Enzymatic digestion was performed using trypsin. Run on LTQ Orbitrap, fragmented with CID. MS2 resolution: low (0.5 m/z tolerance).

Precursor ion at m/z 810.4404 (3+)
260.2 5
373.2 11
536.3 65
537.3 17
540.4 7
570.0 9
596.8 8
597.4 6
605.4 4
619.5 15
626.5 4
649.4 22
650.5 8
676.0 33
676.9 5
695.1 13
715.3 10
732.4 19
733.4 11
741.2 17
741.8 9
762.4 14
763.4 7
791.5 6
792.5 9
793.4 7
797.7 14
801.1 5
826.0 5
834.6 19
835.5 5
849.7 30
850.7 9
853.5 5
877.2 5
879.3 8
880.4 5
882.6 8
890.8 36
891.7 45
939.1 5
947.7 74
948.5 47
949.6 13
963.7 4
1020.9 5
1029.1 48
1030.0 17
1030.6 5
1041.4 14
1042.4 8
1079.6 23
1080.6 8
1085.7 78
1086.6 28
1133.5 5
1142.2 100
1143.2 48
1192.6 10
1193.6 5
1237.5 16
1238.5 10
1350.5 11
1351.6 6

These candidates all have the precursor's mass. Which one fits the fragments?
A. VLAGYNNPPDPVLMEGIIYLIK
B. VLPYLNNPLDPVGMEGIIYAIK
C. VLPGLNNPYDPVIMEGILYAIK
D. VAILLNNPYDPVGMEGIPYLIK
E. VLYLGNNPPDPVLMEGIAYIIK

A. Matching the b and y ions to the spectrum gives 18 for A, 3 for B, 1 for C, 5 for D and 3 for E.

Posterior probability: 0.99
Peak identities: y2 = 260.2; y3 = 373.2; y4 = 536.3; y4 iso1 = 537.3; y9²⁺ = 540.4; b11²⁺ = 570.0; y10²⁺ = 596.8; b12²⁺ = 619.5; y5 = 649.4; y5 iso1 = 650.5; b13²⁺ = 676.0; y12²⁺ = 695.1; b7-NH3 = 715.3; b7 = 732.4; b7 iso1 = 733.4; b14²⁺ = 741.2; y6 = 762.4; y6 iso1 = 763.4; y14²⁺ = 801.1; b16²⁺ = 834.6; y15²⁺ = 849.7; b17²⁺ = 890.8; b18²⁺ = 947.7; y8 = 948.5; y8 iso1 = 949.6; y17²⁺ = 963.7; b19²⁺ = 1029.1; b10 = 1041.4; b10 iso1 = 1042.4; y9 = 1079.6; y9 iso1 = 1080.6; b20²⁺ = 1085.7; b21²⁺ = 1142.2; y10 = 1192.6; y10 iso1 = 1193.6; b12 = 1237.5; b12 iso1 = 1238.5